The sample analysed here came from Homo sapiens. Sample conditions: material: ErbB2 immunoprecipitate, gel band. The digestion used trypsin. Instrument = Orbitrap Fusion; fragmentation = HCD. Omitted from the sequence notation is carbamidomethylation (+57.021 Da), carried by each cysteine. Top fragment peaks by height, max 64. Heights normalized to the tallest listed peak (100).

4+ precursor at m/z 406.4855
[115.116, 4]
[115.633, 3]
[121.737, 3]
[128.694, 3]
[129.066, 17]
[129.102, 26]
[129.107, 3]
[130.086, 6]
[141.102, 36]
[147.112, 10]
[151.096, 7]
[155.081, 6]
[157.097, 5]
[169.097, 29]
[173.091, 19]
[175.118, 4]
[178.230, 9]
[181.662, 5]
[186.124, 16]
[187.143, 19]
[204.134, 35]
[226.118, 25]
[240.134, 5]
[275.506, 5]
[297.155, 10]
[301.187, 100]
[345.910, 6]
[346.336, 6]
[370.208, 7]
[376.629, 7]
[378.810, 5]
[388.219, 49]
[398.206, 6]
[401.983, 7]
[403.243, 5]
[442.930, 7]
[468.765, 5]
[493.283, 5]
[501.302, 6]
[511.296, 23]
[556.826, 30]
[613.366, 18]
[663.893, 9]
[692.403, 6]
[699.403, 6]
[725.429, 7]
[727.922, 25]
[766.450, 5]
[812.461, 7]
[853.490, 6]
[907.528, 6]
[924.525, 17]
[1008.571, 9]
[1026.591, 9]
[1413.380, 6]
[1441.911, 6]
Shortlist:
  PAGATLERPKTLSPGK (98%)
Modified residues: none
Molecular formula: C71H123N21O22
Calculated mass: 1621.9152 Da
Intensity explained: 74%
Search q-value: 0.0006
Protein: Receptor tyrosine-protein kinase erbB-2 (ERBB2, P04626)
Species: Homo sapiens
Measured neutral mass: 1621.913 Da
Residues the ladder does not order: P1-A2, E7-T11
Annotated peaks: 129.066 = internal AG | 129.102 = y1-H2O | 130.086 = y1-NH3 | 141.102 = a2 | 147.112 = y1 | 151.096 = y3(2+) | 155.081 = internal PG | 169.097 = b2 | 173.091 = internal AT | 186.124 = y2-H2O | 204.134 = y2 | 226.118 = b3 | 297.155 = b4 | 301.187 = y3 | 370.208 = y4-H2O | 388.219 = y4 | 398.206 = b5 | 401.983 = precursor-H2O(4+) | 442.930 = y12(3+) | 493.283 = b6-H2O | 501.302 = y5 | 511.296 = b6 | 556.826 = y10(2+) | 613.366 = y11(2+) | 663.893 = y12(2+) | 699.403 = y13(2+) | 727.922 = y14(2+)